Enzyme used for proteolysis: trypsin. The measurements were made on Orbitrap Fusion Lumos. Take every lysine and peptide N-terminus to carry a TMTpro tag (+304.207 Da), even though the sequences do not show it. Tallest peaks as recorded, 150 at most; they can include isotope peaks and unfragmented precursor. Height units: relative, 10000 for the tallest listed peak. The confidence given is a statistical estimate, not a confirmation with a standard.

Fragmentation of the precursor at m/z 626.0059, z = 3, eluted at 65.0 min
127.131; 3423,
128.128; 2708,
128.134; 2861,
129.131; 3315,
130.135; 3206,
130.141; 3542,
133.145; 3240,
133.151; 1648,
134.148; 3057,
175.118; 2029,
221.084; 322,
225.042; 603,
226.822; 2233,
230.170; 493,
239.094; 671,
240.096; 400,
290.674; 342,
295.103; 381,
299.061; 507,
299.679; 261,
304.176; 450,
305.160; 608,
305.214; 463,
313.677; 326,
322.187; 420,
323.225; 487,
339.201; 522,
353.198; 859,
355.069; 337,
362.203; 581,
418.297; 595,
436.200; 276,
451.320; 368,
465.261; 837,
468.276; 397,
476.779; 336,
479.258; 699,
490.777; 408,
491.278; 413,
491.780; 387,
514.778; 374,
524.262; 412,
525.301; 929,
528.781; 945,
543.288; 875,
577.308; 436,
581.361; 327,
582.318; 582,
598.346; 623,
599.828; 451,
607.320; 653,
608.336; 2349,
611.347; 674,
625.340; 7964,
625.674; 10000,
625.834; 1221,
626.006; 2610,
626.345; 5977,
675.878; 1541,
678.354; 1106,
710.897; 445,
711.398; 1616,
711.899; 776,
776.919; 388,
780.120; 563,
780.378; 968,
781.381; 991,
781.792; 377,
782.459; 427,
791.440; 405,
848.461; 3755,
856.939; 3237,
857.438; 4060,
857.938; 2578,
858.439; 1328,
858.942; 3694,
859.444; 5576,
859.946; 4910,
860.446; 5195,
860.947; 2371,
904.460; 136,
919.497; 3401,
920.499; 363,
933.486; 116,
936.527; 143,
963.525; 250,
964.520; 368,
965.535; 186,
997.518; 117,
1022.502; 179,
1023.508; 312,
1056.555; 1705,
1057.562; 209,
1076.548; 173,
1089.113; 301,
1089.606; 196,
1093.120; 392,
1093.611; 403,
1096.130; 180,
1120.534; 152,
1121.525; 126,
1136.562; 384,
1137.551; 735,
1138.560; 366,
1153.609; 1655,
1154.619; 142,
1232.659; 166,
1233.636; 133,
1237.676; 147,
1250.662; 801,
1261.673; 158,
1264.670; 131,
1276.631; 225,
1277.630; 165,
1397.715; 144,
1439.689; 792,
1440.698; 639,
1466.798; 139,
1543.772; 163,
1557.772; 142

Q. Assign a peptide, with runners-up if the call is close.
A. YGTPPHAGLAFGLDR, 99%

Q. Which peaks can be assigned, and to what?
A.
127.131,reporter ion
128.128,reporter ion
128.134,reporter ion
129.131,reporter ion
130.135,reporter ion
130.141,reporter ion
133.145,reporter ion
133.151,reporter ion
134.148,reporter ion
175.118,y1
305.214,whole tag
468.276,b1
479.258,b6++
514.778,b7++
525.301,b2
528.781,y10++
543.288,b8++
577.308,y11++
598.346,a3
599.828,b9++
607.320,y5
608.336,b3-H2O
626.006,p+++
678.354,y6
791.440,y7
848.461,y8
919.497,y9
920.499,y9 iso1
1056.555,y10
1057.562,y10 iso1
1153.609,y11
1154.619,y11 iso1
1232.659,y12-H2O
1233.636,y12-NH3
1250.662,y12